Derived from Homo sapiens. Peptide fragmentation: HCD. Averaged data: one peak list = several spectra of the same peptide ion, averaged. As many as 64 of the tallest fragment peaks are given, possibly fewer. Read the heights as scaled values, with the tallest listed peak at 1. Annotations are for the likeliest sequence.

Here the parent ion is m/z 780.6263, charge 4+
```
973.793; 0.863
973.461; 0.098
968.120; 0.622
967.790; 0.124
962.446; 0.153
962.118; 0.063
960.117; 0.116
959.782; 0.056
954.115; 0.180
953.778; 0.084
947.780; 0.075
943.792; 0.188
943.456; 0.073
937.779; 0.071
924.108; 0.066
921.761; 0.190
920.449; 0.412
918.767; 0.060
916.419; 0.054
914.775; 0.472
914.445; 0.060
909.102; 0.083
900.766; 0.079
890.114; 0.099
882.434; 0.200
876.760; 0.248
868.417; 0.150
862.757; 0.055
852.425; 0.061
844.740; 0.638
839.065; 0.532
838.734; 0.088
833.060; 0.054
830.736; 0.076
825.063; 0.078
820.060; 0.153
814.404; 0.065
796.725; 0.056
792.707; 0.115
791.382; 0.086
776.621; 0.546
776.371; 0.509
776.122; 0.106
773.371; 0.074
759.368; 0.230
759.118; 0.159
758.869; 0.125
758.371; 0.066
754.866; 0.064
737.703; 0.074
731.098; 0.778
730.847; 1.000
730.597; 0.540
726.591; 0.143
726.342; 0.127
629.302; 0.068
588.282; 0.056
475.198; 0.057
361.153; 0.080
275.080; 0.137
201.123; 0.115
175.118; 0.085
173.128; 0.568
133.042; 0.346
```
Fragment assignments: imm C(cam) = 133.042, a2+ = 173.128, y1+ = 175.118, b2+ = 201.123, b3+ = 361.153, b4+ = 475.198, b5+ = 588.282, y5+ = 629.302, y27++++ = 730.597, y27++++ isotope = 730.847, y27++++ 2nd isotope = 731.098, y28++++ = 758.869, y28++++ isotope = 759.118, y28++++ 2nd isotope = 759.368, parent-H2O++++ = 776.122, parent-NH3++++ = 776.371, parent-NH3++++ isotope = 776.621, b16-H2O++ = 791.382, y22+++ = 796.725, y24+++ = 844.740, y25+++ = 882.434, b26+++ = 909.102, y26+++ = 920.449, b18-NH3++ = 943.456, y27+++ = 973.793
Hits:
1. SLC(cam)NLGSC(cam)GPRIAVGGFRAGSC(cam)GRSFGYR: fairly confident
Molecular formula: C130H207N45O39S3
Explained intensity: 60%
Backbone bonds with an ion: 9 of 28
From protein: Keratin, type II cuticular Hb5 (KRT85, P78386)
Taxon: Homo sapiens